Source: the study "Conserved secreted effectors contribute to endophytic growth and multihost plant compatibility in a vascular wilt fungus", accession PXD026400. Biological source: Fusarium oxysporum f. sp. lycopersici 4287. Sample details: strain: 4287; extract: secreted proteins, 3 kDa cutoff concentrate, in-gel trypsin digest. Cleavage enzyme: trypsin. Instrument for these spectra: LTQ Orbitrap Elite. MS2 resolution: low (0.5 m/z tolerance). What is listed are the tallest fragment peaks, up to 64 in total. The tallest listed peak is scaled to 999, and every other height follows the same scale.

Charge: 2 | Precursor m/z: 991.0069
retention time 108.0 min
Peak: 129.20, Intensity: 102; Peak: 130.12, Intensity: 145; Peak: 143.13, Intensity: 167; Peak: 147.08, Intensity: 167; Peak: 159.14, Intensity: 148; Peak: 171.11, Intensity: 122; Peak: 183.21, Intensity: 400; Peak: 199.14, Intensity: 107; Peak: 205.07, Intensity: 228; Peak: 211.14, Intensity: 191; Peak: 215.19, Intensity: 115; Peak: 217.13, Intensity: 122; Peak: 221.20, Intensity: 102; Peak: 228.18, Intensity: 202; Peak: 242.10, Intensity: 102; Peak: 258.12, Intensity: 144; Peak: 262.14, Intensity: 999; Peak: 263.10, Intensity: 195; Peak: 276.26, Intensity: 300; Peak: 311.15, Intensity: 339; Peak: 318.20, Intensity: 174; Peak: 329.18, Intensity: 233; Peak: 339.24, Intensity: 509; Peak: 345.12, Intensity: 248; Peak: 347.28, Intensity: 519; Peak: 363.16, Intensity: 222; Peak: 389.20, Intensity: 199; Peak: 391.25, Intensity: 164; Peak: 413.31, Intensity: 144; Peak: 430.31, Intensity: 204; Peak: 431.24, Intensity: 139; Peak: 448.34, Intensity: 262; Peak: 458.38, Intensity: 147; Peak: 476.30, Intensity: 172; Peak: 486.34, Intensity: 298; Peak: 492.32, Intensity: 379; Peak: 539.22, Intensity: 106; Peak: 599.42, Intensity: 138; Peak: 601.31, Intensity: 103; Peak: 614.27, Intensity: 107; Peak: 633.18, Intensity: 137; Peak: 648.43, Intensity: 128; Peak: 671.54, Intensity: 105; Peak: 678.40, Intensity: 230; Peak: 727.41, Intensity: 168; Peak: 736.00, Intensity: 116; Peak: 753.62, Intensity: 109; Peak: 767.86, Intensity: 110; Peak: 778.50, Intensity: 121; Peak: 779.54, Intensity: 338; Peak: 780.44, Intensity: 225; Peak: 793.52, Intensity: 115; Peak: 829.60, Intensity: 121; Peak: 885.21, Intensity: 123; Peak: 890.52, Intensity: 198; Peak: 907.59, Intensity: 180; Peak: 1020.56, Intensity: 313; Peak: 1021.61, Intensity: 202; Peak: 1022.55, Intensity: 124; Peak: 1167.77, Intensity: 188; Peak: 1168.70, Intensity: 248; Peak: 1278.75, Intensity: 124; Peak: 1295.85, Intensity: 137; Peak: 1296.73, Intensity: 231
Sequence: FGGLTPIQFLQTWTDEK - near certain
Elemental formula: C93H137N21O27; Theoretical neutral mass: 1979.9993 Da; Backbone bonds with an ion: 13 of 16; Source protein: TNT domain-containing protein (FOXG_09689, A0A0J9WPH2); Measured neutral mass: 1979.999 Da; Residues the ladder does not order: F1-G2, L4-T5, P6-I7
Peak annotations:
y1-H2O: 129.20
y1-NH3: 130.12
y1: 147.08
imm. W: 159.14
b2: 205.07
b3: 262.14
y2: 276.26
a4: 347.28
y3: 391.25
a5: 448.34
b5-H2O: 458.38
b5: 476.30
y4: 492.32
y10++: 648.43
y5: 678.40
y12++: 753.62
y6: 779.54
y7: 907.59
y8: 1020.56
y8 isotope: 1021.61
y9: 1167.77
y10: 1295.85